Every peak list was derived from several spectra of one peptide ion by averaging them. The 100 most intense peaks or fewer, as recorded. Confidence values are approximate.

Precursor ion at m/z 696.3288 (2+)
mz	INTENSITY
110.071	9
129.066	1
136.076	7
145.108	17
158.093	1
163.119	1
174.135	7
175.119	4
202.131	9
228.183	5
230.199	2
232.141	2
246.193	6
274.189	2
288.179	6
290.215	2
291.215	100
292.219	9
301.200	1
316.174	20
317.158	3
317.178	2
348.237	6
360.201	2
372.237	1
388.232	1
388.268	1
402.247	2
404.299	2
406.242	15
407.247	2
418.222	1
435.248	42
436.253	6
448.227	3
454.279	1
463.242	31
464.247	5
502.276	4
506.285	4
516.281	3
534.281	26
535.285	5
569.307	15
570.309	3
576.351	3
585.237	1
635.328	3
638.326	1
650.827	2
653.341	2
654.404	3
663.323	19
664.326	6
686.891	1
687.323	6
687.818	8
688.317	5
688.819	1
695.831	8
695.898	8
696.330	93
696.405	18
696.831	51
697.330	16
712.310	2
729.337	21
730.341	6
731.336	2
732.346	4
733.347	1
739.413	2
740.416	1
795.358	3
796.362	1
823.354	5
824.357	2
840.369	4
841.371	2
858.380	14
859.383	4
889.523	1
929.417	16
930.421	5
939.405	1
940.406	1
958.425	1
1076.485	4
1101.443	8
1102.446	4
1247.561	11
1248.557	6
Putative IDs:
1. [+144.1021]-GNFAEC[+57.0215]YDK[+144.1021] - confident
Modified residues: an iTRAQ 4-plex tag on the N-terminus, carbamidomethylation on C6 and an iTRAQ 4-plex tag on K9; Molecular formula: C55[13C]6H90N14[15N]2O19S; Monoisotopic mass: 1390.6431 Da; Backbone bonds with an ion: 8 of 8
Peak annotations:
136.076 → immonium Y
145.108 → tag ion
174.135 → a(1)
202.131 → b(1)
274.189 → y(1)-NH3
288.179 → a(2)
291.215 → y(1)
292.219 → y(1) isotope
316.174 → b(2)
317.178 → b(2) isotope
388.232 → y(2)-H2O
406.242 → y(2)
407.247 → y(2) isotope
435.248 → a(3)
436.253 → a(3) isotope
463.242 → b(3)
464.247 → b(3) isotope
506.285 → a(4)
534.281 → b(4)
535.285 → b(4) isotope
569.307 → y(3)
570.309 → y(3) isotope
635.328 → a(5)
663.323 → b(5)
664.326 → b(5) isotope
687.323 → precursor-H2O(2+)
687.818 → precursor-NH3(2+)
688.317 → precursor-NH3(2+) isotope
688.819 → precursor-NH3(2+) 2nd isotope
696.330 → precursor(2+)
696.831 → precursor(2+) isotope
697.330 → precursor(2+) 2nd isotope
712.310 → y(4)-NH3
729.337 → y(4)
730.341 → y(4) isotope
731.336 → y(4) 2nd isotope
795.358 → a(6)
796.362 → a(6) isotope
823.354 → b(6)
824.357 → b(6) isotope
840.369 → y(5)-H2O
841.371 → y(5)-H2O isotope
858.380 → y(5)
859.383 → y(5) isotope
929.417 → y(6)
930.421 → y(6) isotope
1076.485 → y(7)
1101.443 → b(8)
1102.446 → b(8) isotope

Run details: The biological source of the sample is Plasmodium falciparum. Spectra were acquired by HCD fragmentation.